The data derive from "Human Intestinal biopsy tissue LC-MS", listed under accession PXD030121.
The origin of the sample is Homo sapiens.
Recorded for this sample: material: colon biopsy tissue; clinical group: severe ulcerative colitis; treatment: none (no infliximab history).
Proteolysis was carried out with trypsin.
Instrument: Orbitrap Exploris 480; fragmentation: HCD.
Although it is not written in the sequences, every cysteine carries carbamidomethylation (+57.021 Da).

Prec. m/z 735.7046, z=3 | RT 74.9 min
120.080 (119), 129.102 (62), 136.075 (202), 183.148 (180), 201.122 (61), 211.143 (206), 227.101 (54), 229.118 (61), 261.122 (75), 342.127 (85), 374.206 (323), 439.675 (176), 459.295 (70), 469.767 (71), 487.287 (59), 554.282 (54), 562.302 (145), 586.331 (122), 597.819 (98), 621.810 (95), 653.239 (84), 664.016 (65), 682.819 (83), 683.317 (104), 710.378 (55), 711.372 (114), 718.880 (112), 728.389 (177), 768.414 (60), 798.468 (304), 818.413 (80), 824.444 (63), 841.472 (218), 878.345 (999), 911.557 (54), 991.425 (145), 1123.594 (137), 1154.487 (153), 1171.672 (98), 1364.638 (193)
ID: LK(carb)AGDTVIPLYIPQCGECK 25%; or (carb)-LKAGDTVIPLYIPQCGECK 10%
Localization is not certain.
Precursor neutral mass: 2204.092 Da
Ions assigned, assuming the first: 129.102 -> y1-H2O; 136.075 -> imm. Y; 183.148 -> internal IP-CO; 201.122 -> internal TV; 211.143 -> internal IP; 374.206 -> internal PLY; 439.675 -> y7^2; 469.767 -> b9^2; 487.287 -> internal IPLY; 653.239 -> y5; 682.819 -> y11^2; 683.317 -> y11^2 isotope; 710.378 -> b7-H2O; 711.372 -> b7-NH3; 728.389 -> b7; 768.414 -> b14-NH3^2; 824.444 -> b8-NH3; 841.472 -> b8; 878.345 -> y7; 991.425 -> y8; 1154.487 -> y9; 1364.638 -> y11